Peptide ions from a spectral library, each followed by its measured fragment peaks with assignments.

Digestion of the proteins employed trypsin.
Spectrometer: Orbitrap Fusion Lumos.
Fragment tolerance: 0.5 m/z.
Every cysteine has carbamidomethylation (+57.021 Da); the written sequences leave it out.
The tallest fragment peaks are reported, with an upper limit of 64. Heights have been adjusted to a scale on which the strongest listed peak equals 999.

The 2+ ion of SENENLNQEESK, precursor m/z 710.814
126.15	148	?
129.14	260	y1-18
131.10	115	?
132.13	227	?
147.18	175	y1
147.92	104	?
154.01	203	?
158.21	156	?
171.16	270	?
189.17	966	a2
199.13	251	b2-18
216.20	434	?
217.17	719	b2
226.16	378	?
228.12	312	?
234.14	599	y2
241.02	208	?
243.00	98	?
244.12	999	?
245.19	186	?
246.19	111	?
277.92	134	?
313.05	181	b3-18
331.17	336	b3
336.97	104	?
341.14	112	?
345.24	340	?
363.18	304	y3
372.12	112	?
377.22	132	?
403.37	164	?
415.16	139	?
425.09	175	?
436.11	180	?
460.13	171	b4
468.08	117	?
474.12	118	y4-18
488.22	104	?
492.13	358	y4
492.76	103	?
530.28	104	?
550.58	146	?
566.23	341	?
576.29	190	?
581.15	188	?
603.27	228	y5-17 or y10^2+
607.96	156	?
609.26	158	?
620.43	190	y5
632.30	202	?
635.00	140	?
667.05	173	?
687.21	198	b6
699.23	336	?
700.20	105	?
702.55	114	?
734.23	935	y6
761.43	241	?
822.20	105	?
847.35	550	y7
912.33	122	b8-17
917.56	114	?
961.45	411	y8
1090.48	114	y9
Estimated confidence: 0.99

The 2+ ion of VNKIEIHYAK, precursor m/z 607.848
102.10	200	?
110.16	71	immonium H
120.19	207	?
129.20	999	y1-18
130.09	139	?
136.04	127	immonium Y
147.14	221	y1
167.21	73	?
186.00	77	a2
195.15	122	?
197.09	127	b2-17
213.07	90	?
218.02	282	y2
219.14	60	?
224.91	104	?
226.15	384	?
227.19	64	?
231.24	122	?
241.24	224	?
242.20	85	?
243.21	222	?
259.10	90	?
273.08	74	?
323.10	125	?
324.30	124	?
325.34	182	?
342.17	109	b3
356.19	166	?
370.12	129	?
380.18	144	?
381.27	297	y3
392.41	100	?
417.00	92	?
451.33	92	?
455.15	172	b4
469.42	359	?
470.31	231	?
484.14	98	?
485.21	111	?
492.68	118	?
501.55	195	?
518.16	224	y4
534.83	66	b9^2+
541.38	69	?
553.29	77	?
558.34	526	y9^2+
590.21	172	?
595.77	128	?
598.17	117	?
614.08	125	?
621.29	132	?
631.39	276	y5
653.14	247	?
656.18	83	?
727.46	121	?
742.28	100	?
760.30	789	y6
781.47	82	?
784.42	117	?
806.51	60	a7
823.62	74	?
834.47	99	b7
873.46	687	y7
971.32	92	?
Estimated confidence: 0.99

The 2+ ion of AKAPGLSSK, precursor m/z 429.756
102.11	19	?
110.09	34	?
112.00	14	?
129.11	999	y1-18
130.02	73	?
136.07	41	?
137.27	20	?
139.14	17	?
147.17	44	y1
155.11	132	?
169.22	29	?
171.05	15	?
172.01	22	?
173.06	17	?
175.08	17	?
182.17	64	b2-18
183.04	17	?
197.23	25	?
199.08	27	?
200.12	215	b2
201.16	19	?
209.14	17	?
209.93	20	?
216.13	37	y2-18
226.22	56	?
228.18	196	?
234.18	59	y2
238.07	15	?
240.26	31	?
242.09	17	?
253.11	66	b3-18
268.21	88	?
271.20	97	b3
294.84	62	?
296.17	30	?
311.19	32	?
321.15	188	y3
337.12	34	?
350.29	40	b4-18
355.22	62	?
369.91	45	?
379.23	42	?
394.27	104	y8^2+
420.76	62	p-18^2+
424.20	29	?
434.30	40	y4
480.20	26	?
491.25	98	y5
501.31	20	?
530.15	14	?
531.06	17	?
552.47	15	?
570.29	113	y6-18
588.28	755	y6
588.91	28	?
598.21	29	?
606.24	15	?
632.47	20	?
641.38	66	y7-18
658.19	15	?
659.33	364	y7
685.11	22	?
760.35	14	?
787.37	18	?
Estimated confidence: 0.99